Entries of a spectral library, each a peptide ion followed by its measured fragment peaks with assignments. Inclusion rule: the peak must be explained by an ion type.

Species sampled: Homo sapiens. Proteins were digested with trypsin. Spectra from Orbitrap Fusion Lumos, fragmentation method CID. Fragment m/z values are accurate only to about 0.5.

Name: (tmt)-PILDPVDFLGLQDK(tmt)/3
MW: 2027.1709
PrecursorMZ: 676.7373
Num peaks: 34
366.8 44 y(4)²⁺
376.3 336 y(1)
377.2 34 y(1) 13C
395.3 40 y(5)²⁺
451.9 52 y(6)²⁺
473.3 60 y(2)-H2O
490.3 123 b(7)²⁺
491.3 585 y(2)
492.3 90 y(2) 13C
553.4 46 b(3)
564.0 530 b(8)²⁺
601.4 57 y(3)-H2O
602.4 65 y(3)-NH3
619.4 555 y(3)
620.5 797 b(9)²⁺
648.8 999 b(10)²⁺
668.4 84 b(4)
705.6 826 b(11)²⁺
732.4 91 y(4)
733.3 32 y(4) 13C
769.6 92 b(12)²⁺
772.4 73 y(5)-NH3
789.4 430 y(5)
790.4 107 y(5) 13C
826.8 94 b(13)²⁺
864.5 77 b(6)
979.5 171 b(7)
980.5 58 b(7) 13C
1126.6 133 b(8)
1127.6 49 b(8) 13C
1239.7 82 b(9)
1240.7 48 b(9) 13C
1296.7 83 b(10)
1297.7 38 b(10) 13C
Match probability: 99%

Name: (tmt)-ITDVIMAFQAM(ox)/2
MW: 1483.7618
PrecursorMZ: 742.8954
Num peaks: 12
237.2 261 y(2)
365.1 327 y(3)
512.3 497 y(4)
583.2 347 y(5)
658.4 380 b(4)
714.4 804 y(6)
715.5 366 y(6) 13C
771.5 999 b(5)
902.5 456 b(6)
973.5 896 b(7)
1120.6 978 b(8)
1248.7 907 b(9)
Match probability: 90%
Other contenders: (tmt)-ITDVIM(ox)AFQAM 10%